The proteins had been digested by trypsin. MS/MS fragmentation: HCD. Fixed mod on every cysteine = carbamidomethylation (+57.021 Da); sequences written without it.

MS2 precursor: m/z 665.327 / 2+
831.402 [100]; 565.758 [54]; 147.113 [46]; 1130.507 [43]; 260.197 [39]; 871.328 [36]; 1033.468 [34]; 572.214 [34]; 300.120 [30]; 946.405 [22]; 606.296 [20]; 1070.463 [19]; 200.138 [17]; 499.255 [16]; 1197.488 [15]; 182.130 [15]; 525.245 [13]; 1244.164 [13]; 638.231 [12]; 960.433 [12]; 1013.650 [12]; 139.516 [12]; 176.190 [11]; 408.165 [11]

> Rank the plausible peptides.
#1 KAPSDPQCADIK - 0.99

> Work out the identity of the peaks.
147.11,y1
182.13,b2-18
200.14,b2
260.20,y2
300.12,internal PSD
499.26,b5
565.76,y10(2+)
572.21,internal PQCAD
606.30,y5
831.40,y7
1033.47,y9
1070.46,b10
1130.51,y10